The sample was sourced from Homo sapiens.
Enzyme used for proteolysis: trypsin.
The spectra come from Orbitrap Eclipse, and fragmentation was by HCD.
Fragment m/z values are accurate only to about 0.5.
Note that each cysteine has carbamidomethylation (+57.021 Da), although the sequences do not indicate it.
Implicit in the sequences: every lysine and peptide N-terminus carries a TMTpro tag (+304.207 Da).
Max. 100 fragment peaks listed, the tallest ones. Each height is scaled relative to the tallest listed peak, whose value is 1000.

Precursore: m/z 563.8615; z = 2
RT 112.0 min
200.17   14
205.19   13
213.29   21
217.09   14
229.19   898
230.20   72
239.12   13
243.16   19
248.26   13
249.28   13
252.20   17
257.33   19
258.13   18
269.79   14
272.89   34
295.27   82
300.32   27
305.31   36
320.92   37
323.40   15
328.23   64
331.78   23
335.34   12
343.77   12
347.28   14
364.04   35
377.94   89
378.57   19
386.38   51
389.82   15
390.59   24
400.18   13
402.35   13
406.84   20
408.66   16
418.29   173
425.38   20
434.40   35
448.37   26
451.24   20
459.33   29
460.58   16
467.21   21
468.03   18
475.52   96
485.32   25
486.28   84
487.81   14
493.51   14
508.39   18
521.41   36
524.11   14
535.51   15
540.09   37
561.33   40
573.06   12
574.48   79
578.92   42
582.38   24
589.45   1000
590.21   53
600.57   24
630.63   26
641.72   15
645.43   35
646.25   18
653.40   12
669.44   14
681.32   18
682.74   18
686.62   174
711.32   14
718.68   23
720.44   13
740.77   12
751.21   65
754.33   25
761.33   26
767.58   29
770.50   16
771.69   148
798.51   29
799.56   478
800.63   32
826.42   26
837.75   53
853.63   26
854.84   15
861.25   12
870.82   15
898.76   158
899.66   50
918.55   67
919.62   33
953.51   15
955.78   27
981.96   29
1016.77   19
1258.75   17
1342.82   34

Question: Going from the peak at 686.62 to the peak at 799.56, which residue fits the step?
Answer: A difference of 112.94 is observed; it matches leucine or isoleucine (L/I), residue mass 113.08.

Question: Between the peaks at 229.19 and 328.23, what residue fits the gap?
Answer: The match is valine (V): gap 99.04, residue mass 99.07.

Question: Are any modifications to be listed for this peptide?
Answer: No, none to report.

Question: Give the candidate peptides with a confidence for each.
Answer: LGNPIVPL (firm)

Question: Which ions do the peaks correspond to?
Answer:
229.19	y2 +PL
328.23	y3 +V
418.29	b1 +L
475.52	b2 +G
589.45	b3 +N
686.62	b4 +P
799.56	b5 +I
898.76	b6 +V
561.33	a3
771.69	a5
800.63	b5 isotope
899.66	b6 isotope

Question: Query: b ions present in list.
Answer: b1, b2, b3, b4, b5 and b6.